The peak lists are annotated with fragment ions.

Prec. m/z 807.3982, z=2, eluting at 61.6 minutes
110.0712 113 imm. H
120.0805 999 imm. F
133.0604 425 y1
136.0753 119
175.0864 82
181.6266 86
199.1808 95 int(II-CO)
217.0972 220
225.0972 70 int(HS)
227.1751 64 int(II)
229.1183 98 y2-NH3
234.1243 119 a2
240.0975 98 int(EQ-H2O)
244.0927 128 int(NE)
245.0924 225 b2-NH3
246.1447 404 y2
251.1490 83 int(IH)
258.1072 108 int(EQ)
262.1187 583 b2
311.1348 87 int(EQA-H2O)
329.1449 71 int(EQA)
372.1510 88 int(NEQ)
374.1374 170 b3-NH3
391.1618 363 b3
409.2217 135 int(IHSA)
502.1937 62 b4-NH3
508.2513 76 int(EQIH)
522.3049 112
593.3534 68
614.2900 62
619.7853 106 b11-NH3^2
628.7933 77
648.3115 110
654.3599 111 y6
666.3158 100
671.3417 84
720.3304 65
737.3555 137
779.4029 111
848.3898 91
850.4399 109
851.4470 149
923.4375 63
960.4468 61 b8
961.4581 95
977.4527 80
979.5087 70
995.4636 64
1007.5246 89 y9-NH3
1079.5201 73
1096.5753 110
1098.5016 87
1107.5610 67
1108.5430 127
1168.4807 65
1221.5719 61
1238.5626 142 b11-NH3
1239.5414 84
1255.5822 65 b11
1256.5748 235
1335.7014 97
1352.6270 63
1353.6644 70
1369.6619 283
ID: FNEQAEQIHSAIIN
Match probability: 85%
Modified residues: none | Elemental formula: C70H108N20O24 | Calculated mass: 1612.7845 Da | Precursor error: -1.7 ppm | Backbone bonds with an ion: 6 of 13 | Peptide ends: one end was not made by the enzyme | Order taken from the database: F1-N2, Q4-I8, H9-A11

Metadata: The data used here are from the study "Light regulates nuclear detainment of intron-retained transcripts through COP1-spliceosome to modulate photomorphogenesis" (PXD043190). In terms of species, the sample is from Arabidopsis thaliana. Recorded for this sample: genotype: DCS2 overexpression (YFP tag); treatment: immunoprecipitation bait DCS2 (YFP tag). Protein digestion was performed with trypsin. Which instrument and fragmentation? Orbitrap Fusion and HCD.